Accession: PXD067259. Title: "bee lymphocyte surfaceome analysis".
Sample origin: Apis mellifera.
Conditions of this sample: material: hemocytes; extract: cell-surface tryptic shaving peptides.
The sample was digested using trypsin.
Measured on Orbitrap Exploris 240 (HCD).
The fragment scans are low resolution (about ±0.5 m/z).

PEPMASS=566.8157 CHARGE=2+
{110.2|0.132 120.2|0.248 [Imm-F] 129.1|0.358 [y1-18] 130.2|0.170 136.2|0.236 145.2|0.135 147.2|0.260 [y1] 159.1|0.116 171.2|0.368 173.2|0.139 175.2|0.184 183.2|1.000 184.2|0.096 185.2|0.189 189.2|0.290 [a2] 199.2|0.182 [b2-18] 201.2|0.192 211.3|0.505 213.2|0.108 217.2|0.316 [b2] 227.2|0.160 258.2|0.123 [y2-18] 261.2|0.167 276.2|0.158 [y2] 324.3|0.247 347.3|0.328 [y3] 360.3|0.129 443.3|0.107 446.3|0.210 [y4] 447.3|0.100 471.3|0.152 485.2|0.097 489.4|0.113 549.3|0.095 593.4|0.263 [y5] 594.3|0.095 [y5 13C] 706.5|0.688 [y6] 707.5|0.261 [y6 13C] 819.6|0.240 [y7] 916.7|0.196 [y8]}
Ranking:
#1 TDPILFVAEK (confident, 99%)
Mods: none | Calculated mass: 1131.6176 Da | Backbone bonds with an ion: 8 of 9 | Source protein: Endoplasmic reticulum resident protein 29 (724341, A0A7M7LSQ8) | Residues: 110-119 | Precursor neutral mass: 1131.617 Da